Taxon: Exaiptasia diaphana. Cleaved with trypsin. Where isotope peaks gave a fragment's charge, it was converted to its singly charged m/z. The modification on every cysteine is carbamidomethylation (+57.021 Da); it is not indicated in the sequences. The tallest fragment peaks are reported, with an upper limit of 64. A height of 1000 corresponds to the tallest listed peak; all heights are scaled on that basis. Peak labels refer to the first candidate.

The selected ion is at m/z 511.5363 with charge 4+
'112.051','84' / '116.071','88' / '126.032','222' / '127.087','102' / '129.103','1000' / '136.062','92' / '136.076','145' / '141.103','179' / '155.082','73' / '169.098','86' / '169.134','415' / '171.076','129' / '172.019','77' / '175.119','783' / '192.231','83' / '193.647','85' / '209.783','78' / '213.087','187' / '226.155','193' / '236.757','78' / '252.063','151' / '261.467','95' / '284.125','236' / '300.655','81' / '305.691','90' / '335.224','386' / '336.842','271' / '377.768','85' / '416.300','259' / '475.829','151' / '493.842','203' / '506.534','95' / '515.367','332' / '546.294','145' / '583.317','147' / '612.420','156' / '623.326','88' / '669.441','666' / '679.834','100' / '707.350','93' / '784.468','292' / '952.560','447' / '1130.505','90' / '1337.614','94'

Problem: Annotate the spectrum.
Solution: {"y1 +R": 175.119, "y3 +IK": 416.300, "y4 +V": 515.367, "y5 +P": 612.420, "y6 +G": 669.441, "y6++": 335.224, "y7 +D": 784.468, "y9 +PA": 952.560, "b2 +KP": 226.155, "b10++": 546.294, "b14-H2O++": 707.350, "internal-GP-CO": 127.087, "internal-PA-CO": 141.103, "internal-GP": 155.082, "internal-PA": 169.098, "internal-PD": 213.087, "internal-APD": 284.125}

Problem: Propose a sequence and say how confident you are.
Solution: KPVEEKPAPDPADGPVIKR (very strong)